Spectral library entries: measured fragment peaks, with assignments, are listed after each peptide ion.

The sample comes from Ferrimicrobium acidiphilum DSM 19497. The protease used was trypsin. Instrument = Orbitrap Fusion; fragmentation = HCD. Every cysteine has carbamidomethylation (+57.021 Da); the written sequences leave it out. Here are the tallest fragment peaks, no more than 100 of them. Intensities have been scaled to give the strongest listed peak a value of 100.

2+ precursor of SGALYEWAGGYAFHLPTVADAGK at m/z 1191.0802
173.38 6
204.13 6 y_2
216.10 17 b_3
275.17 18 y_3
293.11 5 internal-YE
301.19 8 a_4
311.17 3 b_4-H2O
329.18 15 b_4
334.14 3
379.16 3
390.20 11 y_4
413.20 3
440.21 3
447.22 5
458.23 4
461.24 21 y_5
464.25 6 a_5
474.23 4 b_5-H2O
479.20 4 internal-YEW
484.24 4
492.25 10 b_5
560.30 6 y_6
576.27 4
593.29 7 a_6
603.28 11 b_6-H2O
621.29 13 b_6
633.29 5
661.35 4 y_7
704.33 3
740.40 5 y_8-H2O
746.37 9
752.38 3 y_15 2+
752.89 3 y_15 2+ 13C
758.41 100 y_8
763.36 3
779.38 5 a_7
787.90 4 y_16 2+
788.40 3
789.38 4
807.37 11 b_7
817.40 9
850.41 3
853.48 3 y_9-H2O
860.40 6 b_8-H2O
871.49 27 y_9
878.41 13 b_8
880.94 14 y_17 2+
881.45 17 y_17 2+ 13C
890.41 3
935.43 4 b_9
936.46 3 y_18-H2O 2+
945.47 7 y_18 2+
945.97 10 y_18 2+ 13C
992.46 4 b_10
1003.48 8
1008.55 24 y_10
1027.00 10 y_19 2+
1027.50 18 y_19 2+ 13C
1043.54 4
1084.05 7
1114.56 4
1119.57 4
1132.53 4
1155.61 18 y_11
1182.09 5 p-H2O 2+
1182.58 10 p-NH3 2+
1226.65 20 y_12
1229.60 3
1230.60 3
1295.60 4
1300.64 10
1373.64 3 b_13
1374.62 3
1389.73 10 y_13
1446.74 16 y_14
1482.69 5 a_14
1485.76 4 y_15-H2O
1486.74 7 y_15-NH3
1503.77 52 y_15
1504.77 54 y_15 13C
1510.69 19 b_14
1511.69 21 b_14 13C
1556.79 4 y_16-H2O
1574.81 38 y_16
1575.81 44 y_16 13C
1595.77 6 a_15
1596.78 9 a_15 13C
1616.78 3
1623.77 25 b_15
1624.77 32 b_15 13C
1743.86 3 y_17-NH3
1760.89 26 y_17
1761.89 32 y_17 13C
1871.93 3 y_18-H2O
1889.93 11 y_18
1890.93 16 y_18 13C
1920.95 4 b_18
1921.95 6 b_18 13C
1991.97 4 b_19
1992.99 5 b_19 13C
Conf.: very high

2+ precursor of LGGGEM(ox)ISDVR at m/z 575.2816
111.25 11
112.05 16
120.57 13
126.07 13
127.06 14
141.40 15
156.67 17
162.56 14
173.38 60
177.29 16
238.43 19
274.19 100 y_2
281.84 17
318.08 17
476.25 82 y_4
502.72 23
518.74 42 y_10 2+
543.29 20
561.24 22 b_6
565.30 42
566.27 20
589.33 37 y_5
601.33 17
736.38 51 y_6
876.38 29 b_9
906.46 27
979.46 32 y_9
1036.48 69 y_10
1132.70 19
Conf.: very high

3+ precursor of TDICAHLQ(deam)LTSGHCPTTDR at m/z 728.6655
163.10 11
163.20 9
175.12 13 y_1
217.08 14 b_2
443.70 19 y_7 2+
589.29 81 y_5
618.94 21 y_16 3+
656.64 100 y_17 3+
698.30 17 b_6
704.34 13
713.99 19
722.65 24 p-H2O 3+
744.35 24
749.32 50 y_6
784.35 31
798.35 36 b_14 2+
812.38 75 y_14 2+
846.37 17
847.90 56 y_15 2+
899.43 15
927.91 70 y_16 2+
939.99 14
984.46 39 y_17 2+
1005.44 21 b_18 2+
1153.52 14
1637.40 14
Conf.: high

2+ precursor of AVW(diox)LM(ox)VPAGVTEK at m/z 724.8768
142.14 5
143.12 4 a_2
158.86 6
161.61 5
171.11 12 b_2
294.69 5
377.20 12 y_3
389.18 31 b_3
479.20 9 internal-W(diox)LM(ox)
502.26 9 b_4
604.75 6
639.83 10 y_11 2+
649.30 12 b_5
692.88 8 p-CH4SO 2+
701.39 100 y_7
748.36 7 b_6
800.45 35 y_8
936.46 7
947.49 48 y_9
1060.57 34 y_10
1061.56 13
1278.64 14 y_11
Conf.: high